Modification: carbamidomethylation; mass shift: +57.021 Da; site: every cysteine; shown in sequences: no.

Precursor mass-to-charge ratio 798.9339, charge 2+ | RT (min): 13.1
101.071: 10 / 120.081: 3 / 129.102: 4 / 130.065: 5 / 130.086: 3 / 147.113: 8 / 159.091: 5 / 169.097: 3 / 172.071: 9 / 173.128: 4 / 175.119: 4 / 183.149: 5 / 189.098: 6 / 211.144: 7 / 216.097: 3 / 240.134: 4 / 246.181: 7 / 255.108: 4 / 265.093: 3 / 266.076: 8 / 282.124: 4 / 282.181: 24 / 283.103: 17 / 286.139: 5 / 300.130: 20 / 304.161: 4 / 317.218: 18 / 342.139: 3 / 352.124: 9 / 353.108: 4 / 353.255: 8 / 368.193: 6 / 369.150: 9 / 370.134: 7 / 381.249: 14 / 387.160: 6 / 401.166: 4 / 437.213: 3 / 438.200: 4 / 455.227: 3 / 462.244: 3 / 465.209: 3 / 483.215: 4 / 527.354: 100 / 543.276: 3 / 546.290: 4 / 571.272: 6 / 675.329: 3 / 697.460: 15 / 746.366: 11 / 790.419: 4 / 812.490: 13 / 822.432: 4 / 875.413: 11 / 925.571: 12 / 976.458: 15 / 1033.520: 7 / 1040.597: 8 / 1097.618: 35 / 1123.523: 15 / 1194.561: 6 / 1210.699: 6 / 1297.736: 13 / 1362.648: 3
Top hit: NGQSLGDLDGIPIAVK (confidence 0.99)
Formula: C69H117N19O24 | Monoisotopic mass: 1595.8519 Da | Precursor error: +0.9 ppm | Intensity explained: 67% | Backbone bonds with an ion: 12 of 15 | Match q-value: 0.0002 | Neutral mass: 1595.853 Da | Residues whose order the peaks leave open: N1-G2, G10-I11, P12-I13
Annotation:
147.113	y1
246.181	y2
317.218	y3
527.354	y5
697.460	y7
812.490	y8
925.571	y9
1040.597	y10
1097.618	y11
1210.699	y12
1297.736	y13
172.071	b2
300.130	b3
387.160	b4
129.102	y1-H2O
130.086	y1-NH3
283.103	b3-NH3
369.150	b4-H2O
370.134	b4-NH3
483.215	b5-NH3
790.419	precursor-NH3(2+)
183.149	internal IP-CO
211.144	internal IP
216.097	internal QS
282.181	internal PIA
286.139	internal LGD
381.249	internal GIPI
401.166	internal GDLD
101.071	immonium Q

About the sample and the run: Recorded for this sample: material: cells. The proteins were cleaved with trypsin. Data acquired on Orbitrap Fusion Lumos.